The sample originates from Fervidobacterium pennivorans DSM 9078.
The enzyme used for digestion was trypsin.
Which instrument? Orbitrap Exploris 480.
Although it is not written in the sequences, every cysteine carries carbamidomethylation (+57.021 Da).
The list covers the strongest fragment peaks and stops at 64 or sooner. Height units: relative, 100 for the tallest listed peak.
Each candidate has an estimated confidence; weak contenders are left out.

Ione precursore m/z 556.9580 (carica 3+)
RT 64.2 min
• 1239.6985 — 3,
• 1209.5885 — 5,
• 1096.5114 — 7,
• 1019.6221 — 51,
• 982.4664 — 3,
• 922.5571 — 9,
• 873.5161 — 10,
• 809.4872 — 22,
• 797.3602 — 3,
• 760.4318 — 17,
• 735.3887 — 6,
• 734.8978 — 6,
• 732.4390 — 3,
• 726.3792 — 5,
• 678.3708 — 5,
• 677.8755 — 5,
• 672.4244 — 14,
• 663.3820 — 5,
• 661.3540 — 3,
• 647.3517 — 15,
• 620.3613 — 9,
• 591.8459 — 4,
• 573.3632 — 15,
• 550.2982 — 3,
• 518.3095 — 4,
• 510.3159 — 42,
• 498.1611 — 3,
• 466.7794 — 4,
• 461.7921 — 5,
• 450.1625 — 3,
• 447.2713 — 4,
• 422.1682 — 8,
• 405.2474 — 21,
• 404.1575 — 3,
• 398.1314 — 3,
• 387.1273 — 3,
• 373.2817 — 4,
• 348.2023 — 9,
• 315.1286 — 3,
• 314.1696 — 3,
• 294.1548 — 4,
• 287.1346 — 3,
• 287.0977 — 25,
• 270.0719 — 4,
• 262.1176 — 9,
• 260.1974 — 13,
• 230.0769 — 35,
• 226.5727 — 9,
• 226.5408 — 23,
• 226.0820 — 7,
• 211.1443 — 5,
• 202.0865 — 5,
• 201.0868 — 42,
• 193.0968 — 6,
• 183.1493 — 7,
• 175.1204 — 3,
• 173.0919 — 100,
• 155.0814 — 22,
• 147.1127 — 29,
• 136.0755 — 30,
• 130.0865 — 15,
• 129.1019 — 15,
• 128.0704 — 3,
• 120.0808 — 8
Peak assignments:
* 129.1019 = y1-H2O
* 130.0865 = y1-NH3
* 136.0755 = immonium Y
* 147.1127 = y1
* 173.0919 = a2
* 183.1493 = int(PL-CO)
* 201.0868 = b2
* 211.1443 = int(PL)
* 230.0769 = int(ND)
* 260.1974 = y2
* 287.0977 = int(NDG)
* 287.1346 = a3
* 314.1696 = int(AEI)
* 315.1286 = b3
* 348.2023 = int(PLH)
* 373.2817 = y3
* 405.2474 = y7(2+)
* 447.2713 = int(PLHV)
* 450.1625 = int(NDGY)
* 461.7921 = y8(2+)
* 510.3159 = y9(2+)
* 518.3095 = int(PLHVA)
* 573.3632 = y5
* 591.8459 = y10(2+)
* 620.3613 = y11(2+)
* 647.3517 = int(PLHVAE)
* 672.4244 = y6
* 677.8755 = y12(2+)
* 678.3708 = y12(2+) isotope
* 726.3792 = y13-NH3(2+)
* 734.8978 = y13(2+)
* 809.4872 = y7
* 922.5571 = y8
* 1019.6221 = y9
* 1096.5114 = b10
* 1239.6985 = y11
Top hit: AENDGYPLHVAEIIK 0.99
Monoisotopic mass: 1667.8519 Da
Explained intensity: 76%
Source protein: 2-oxoacid:ferredoxin oxidoreductase, beta subunit (Ferpe_0350, H9UAE8)
Protein's organism: Fervidobacterium pennivorans
Neutral mass: 1667.852 Da
Peptide ends: one end was not made by the enzyme
Stretches of unproven order: A1-E2, A11-E12